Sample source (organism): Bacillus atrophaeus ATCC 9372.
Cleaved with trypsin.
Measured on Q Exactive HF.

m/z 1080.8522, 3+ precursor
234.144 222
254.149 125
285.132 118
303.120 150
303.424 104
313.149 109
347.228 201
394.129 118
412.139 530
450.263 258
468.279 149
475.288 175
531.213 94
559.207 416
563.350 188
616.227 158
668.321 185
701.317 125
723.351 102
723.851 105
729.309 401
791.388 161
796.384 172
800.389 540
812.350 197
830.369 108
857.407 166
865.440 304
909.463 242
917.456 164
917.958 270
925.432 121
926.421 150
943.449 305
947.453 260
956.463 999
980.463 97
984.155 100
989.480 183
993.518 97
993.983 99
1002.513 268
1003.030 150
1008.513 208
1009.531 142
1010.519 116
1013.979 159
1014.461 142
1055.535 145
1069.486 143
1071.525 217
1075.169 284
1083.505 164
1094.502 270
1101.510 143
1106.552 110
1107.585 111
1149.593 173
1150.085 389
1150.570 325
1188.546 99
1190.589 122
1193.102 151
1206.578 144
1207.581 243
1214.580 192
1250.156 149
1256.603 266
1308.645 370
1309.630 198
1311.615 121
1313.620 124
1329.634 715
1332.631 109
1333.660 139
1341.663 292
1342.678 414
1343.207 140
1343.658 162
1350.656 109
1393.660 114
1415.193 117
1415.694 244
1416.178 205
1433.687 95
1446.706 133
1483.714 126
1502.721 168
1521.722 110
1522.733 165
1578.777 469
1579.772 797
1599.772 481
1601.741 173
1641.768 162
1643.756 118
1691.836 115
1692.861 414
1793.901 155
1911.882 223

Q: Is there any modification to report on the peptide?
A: Yes, list carbamidomethylation on C2.

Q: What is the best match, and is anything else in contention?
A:
1. NC[+57.0215]HFGITISAIDPTNPGHTLNDNFEQLSK - 0.99

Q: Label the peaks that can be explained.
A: 234.14 [y2]; 347.23 [y3]; 475.29 [y4]; 865.44 [y7]; 980.46 [y8]; 1094.50 [y9]; 1207.58 [y10]; 1308.65 [y11]; 723.35 [y12^2+]; 1502.72 [y13]; 1599.77 [y14]; 800.39 [y14^2+]; 857.41 [y15^2+]; 1911.88 [y17]; 956.46 [y17^2+]; 1013.98 [y18^2+]; 1256.60 [y23^2+]; 1341.66 [y25^2+]; 1415.19 [y26^2+]; 1483.71 [y27^2+]; 412.14 [b3]; 559.21 [b4]; 616.23 [b5]; 729.31 [b6]; 830.37 [b7]; 943.45 [b8]; 1101.51 [b10]; 1214.58 [b11]; 1329.63 [b12]; 1641.77 [b15]; 1188.55 [b22^2+]; 1190.59 [y10-17]; 791.39 [y14-18^2+]; 947.45 [y17-18^2+]; 394.13 [b3-18]; 812.35 [b7-18]; 925.43 [b8-18]; 926.42 [b8-17]; 1083.51 [b10-18]; 1311.62 [b12-18]; 531.21 [a4]; 701.32 [a6]; 1075.17 [precursor-17^3+]; 285.13 [int(HF)]; 313.15 [int(PTN)]; 723.85 [y12^2+ iso1]; 1415.69 [y26^2+ iso1]

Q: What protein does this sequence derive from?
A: Uncharacterized protein (BATR1942_03655, A0ABM5LV06), residues 382 to 410.

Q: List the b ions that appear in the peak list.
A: b3, b4, b5, b6, b7, b8, b10, b11, b12, b15 and b22.

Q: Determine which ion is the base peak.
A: At m/z 956.463 the ion is y17^2+, which denotes the last 17 residues (PTNPGHTLNDNFEQLSK), charge 2+.

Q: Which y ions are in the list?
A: y2, y3, y4, y7, y8, y9, y10, y11, y12, y13, y14, y15, y17, y18, y23, y25, y26 and y27.